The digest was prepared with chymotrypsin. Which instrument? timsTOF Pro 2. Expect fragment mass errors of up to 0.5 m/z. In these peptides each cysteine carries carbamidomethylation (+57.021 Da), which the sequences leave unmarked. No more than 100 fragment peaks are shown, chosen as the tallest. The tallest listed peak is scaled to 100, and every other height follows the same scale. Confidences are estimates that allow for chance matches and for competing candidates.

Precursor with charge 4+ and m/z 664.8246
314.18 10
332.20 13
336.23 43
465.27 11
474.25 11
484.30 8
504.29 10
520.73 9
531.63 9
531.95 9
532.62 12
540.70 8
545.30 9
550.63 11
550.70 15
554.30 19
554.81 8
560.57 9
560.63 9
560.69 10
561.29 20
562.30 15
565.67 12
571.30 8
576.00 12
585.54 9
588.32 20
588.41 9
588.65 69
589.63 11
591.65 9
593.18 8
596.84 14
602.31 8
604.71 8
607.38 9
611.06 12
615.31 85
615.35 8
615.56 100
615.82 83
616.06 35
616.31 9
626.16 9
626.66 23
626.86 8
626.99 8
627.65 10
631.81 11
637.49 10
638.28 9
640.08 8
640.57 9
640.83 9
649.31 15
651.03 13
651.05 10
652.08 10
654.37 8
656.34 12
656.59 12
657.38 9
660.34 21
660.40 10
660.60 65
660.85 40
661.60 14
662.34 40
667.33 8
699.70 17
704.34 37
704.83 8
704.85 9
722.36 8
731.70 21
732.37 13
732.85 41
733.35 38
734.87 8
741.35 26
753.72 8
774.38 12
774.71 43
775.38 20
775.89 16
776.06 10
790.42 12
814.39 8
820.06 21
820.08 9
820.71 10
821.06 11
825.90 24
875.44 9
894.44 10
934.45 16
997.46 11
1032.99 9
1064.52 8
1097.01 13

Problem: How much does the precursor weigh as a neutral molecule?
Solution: 2655.269 Da = 4 × (m/z − 1.00728).

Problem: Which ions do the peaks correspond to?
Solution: y5 = 504.29, y6 = 561.29, y7 = 662.34, y8 = 790.42, y14²⁺ = 704.34, y15²⁺ = 732.85, y18³⁺ = 588.65, y23³⁺ = 774.71, b3 = 336.23, b4 = 465.27, b5 = 593.18, b8 = 894.44, b10 = 1064.52, b15²⁺ = 775.38, prec-H2O⁴⁺ = 660.60

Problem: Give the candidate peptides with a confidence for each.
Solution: VVHEKADDLGKGGNEESTKTGNAGSR
Match probability: 0.99

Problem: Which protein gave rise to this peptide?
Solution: Superoxide dismutase [Cu-Zn] (SOD1, P00441), residues 119 to 144.